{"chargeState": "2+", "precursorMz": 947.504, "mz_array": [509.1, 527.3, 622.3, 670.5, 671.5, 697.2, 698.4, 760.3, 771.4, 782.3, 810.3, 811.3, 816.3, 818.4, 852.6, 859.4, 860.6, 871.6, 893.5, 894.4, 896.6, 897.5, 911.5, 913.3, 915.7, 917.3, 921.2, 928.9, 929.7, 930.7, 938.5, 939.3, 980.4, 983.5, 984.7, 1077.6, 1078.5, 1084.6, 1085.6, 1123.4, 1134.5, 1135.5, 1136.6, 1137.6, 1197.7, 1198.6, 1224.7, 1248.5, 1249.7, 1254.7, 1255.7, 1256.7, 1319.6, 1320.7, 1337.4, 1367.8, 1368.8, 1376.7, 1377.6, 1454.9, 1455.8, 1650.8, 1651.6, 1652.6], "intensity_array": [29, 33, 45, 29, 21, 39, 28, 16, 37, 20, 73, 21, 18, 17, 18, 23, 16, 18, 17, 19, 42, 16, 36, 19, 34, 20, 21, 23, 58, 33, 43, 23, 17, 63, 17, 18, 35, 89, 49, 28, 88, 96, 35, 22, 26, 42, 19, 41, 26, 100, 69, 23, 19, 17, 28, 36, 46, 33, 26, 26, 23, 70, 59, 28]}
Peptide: [+42.0106]-MEHSLGLTSPLESILPK
Conf.: confident
Next best: none close
Chemical formula: C84H140N20O27S | Monoisotopic mass: 1892.9918 Da | Cleavages seen: 8 of 16 | Taxon: Ceratopteris richardii | Order not fixed by the main ion series: M1-H3, P10-L15, P16-K17
Identified fragments: 509.1 [b4-H2O], 527.3 [b4], 622.3 [b5-H2O], 697.2 [b6], 782.3 [a7], 810.3 [b7], 811.3 [b7+i], 896.6 [y8], 897.5 [y8+i], 911.5 [b8], 938.5 [precursor-H2O²⁺], 980.4 [b9-H2O], 983.5 [y9], 984.7 [y9+i], 1077.6 [b10-H2O], 1084.6 [y10], 1085.6 [y10+i], 1197.7 [y11], 1254.7 [y12], 1255.7 [y12+i], 1319.6 [b12-H2O], 1320.7 [b12-H2O+i], 1367.8 [y13], 1454.9 [y14], 1455.8 [y14+i], 1650.8 [b15], 1651.6 [b15+i]

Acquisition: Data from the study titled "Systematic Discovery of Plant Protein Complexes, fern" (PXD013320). Sample origin: Ceratopteris richardii. Recorded for this sample: run type: fraction series; material: frond extract; extract: native extract, size exclusion chromatography. The digestion used trypsin. Spectra were acquired on Orbitrap Fusion. Expect fragment mass errors of up to 0.5 m/z.